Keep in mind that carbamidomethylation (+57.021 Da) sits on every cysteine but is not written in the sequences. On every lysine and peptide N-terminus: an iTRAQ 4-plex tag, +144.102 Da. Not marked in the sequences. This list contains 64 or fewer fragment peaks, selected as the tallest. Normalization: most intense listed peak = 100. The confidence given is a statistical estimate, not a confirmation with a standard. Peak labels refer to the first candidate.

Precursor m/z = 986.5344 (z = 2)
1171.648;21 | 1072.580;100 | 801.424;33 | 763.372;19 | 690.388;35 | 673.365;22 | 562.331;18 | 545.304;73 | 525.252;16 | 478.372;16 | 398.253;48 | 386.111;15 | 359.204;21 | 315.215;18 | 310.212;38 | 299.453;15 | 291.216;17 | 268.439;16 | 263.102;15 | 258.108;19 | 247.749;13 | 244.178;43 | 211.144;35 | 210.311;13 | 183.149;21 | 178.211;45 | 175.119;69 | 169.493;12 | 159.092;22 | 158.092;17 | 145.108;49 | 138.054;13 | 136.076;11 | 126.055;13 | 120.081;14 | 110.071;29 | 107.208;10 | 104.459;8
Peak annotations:
* 175.119 = y1 +R
* 763.372 = y6
* 1072.580 = y9 +PLV
* 1171.648 = y10 +V
* 244.178 = b1 +V
* 315.215 = b2 +A
* 545.304 = b4 +TE
* 673.365 = b5 +Q
* 801.424 = b6 +Q
* 158.092 = y1-NH3
* 398.253 = b3-H2O
* 183.149 = internal-PL-CO
* 211.144 = internal-PL
* 258.108 = internal-EQ
* 310.212 = internal-VPL
* 159.092 = imm(W)
* 145.108 = tag ion
Candidate sequences:
1) VATEQQVPLVLWSSDR, 99%
PTMs: only the fixed ones | Precursor error: -0.2 ppm | Cleavages seen: 8 of 15 | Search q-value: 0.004 | From protein: V-type proton ATPase subunit S1 (Atp6ap1, Q9R1Q9) | Residues: 33-48 | Measured neutral mass: 1971.054 Da

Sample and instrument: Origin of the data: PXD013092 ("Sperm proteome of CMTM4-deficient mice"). The analysed material came from Mus musculus. Sample details: material: sperm; itraq mix: Cmtm4 knockout and wild type. Cleavage enzyme: trypsin. The data come from Q Exactive.